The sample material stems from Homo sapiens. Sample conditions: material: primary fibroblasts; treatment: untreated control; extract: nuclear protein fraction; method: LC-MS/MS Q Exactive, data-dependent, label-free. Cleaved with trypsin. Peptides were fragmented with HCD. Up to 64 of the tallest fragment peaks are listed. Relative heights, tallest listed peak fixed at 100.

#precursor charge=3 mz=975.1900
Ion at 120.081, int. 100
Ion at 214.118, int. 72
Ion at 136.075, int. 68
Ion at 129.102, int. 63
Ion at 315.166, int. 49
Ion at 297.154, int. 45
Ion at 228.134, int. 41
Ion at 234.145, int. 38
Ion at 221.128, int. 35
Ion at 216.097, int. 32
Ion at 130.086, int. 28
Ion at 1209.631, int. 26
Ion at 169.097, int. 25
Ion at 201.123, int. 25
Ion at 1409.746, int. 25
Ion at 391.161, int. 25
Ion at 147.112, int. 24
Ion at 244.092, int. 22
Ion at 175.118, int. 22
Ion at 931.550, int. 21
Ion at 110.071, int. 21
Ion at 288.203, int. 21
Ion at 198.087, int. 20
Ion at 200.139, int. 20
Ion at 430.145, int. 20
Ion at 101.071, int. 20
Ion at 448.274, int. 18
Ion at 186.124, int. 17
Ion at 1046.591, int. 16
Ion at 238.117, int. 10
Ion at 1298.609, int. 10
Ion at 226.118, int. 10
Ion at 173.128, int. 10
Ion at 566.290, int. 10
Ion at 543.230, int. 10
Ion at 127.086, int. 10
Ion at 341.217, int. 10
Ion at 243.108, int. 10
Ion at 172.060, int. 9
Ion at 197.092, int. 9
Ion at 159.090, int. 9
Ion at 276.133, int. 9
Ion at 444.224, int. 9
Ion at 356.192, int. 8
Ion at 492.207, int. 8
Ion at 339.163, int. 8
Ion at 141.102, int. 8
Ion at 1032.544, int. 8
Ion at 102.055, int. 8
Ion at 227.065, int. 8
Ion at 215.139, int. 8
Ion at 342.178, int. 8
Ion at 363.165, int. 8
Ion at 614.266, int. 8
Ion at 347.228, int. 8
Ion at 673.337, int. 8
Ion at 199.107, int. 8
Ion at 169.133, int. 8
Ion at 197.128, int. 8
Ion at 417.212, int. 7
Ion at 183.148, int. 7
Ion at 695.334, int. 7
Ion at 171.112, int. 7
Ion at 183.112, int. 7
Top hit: VNTFQDLQNLNLLSLYDNKLQTISK selected as M+1 [0.80]
Labelled peaks: 147.112 y(1) | 234.145 y(2) | 347.228 y(3) | 448.274 y(4) | 931.550 y(8) | 1046.591 y(9) | 1209.631 y(10) | 1409.746 y(12) | 214.118 b(2) | 315.166 b(3) | 129.102 y(1)-H2O | 130.086 y(1)-NH3 | 197.092 b(2)-NH3 | 297.154 b(3)-H2O | 444.224 b(4)-H2O | 186.124 a(2) | 173.128 LS-CO internal | 183.112 LS-H2O internal | 197.128 TI-H2O internal | 198.087 NT-H2O internal | 200.139 NL-CO internal | 201.123 LS internal | 215.139 TI internal | 216.097 NT internal | 228.134 NL internal | 243.108 QN internal | 244.092 QD internal | 276.133 FQ internal | 341.217 LNL internal | 342.178 NLN internal | 356.192 LQN internal | 363.165 NTF internal | 391.161 FQD internal | 492.207 TFQD internal | 101.071 Q immonium | 120.081 F immonium | 136.075 Y immonium